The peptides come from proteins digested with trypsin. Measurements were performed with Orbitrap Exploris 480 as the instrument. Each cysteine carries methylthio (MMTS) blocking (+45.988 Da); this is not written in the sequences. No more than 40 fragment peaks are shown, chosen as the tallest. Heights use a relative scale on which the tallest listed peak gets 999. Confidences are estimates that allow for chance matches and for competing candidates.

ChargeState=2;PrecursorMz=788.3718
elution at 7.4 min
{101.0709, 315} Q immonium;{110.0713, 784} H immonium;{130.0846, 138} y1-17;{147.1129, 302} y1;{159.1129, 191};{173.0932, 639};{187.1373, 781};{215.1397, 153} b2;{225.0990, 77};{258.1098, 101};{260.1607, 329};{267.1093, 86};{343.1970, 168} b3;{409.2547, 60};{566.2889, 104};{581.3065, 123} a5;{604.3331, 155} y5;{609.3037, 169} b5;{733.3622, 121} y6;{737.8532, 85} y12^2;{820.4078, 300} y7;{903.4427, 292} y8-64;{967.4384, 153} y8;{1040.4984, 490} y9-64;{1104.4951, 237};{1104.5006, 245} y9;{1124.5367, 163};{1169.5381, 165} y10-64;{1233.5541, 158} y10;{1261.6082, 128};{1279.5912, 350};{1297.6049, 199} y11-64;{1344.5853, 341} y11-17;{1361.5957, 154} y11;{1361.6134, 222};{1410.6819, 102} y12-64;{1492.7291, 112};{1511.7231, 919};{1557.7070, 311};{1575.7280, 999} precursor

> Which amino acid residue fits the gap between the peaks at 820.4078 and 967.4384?
The peaks are 147.0306 apart, matching methionine (M) with oxidation with residue mass 147.0354.

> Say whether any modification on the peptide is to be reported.
Yes. The peptide carries the following: oxidation on M6.

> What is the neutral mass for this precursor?
The value is 1574.729 Da, the product of (m/z − 1.00728) and 2.

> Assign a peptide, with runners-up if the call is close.
1) TIQEHM[+15.9949]SESEQLK: 0.99

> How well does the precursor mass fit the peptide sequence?
Taking 788.3696 as the calculated m/z, the error equals +2.8 ppm.

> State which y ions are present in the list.
y1, y5, y6, y7, y8, y9, y10, y11 and y12.

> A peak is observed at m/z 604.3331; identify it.
At m/z 604.3331 the ion is y5, which denotes the last 5 residues (SEQLK), charge 1+.

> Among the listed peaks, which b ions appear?
b2, b3 and b5.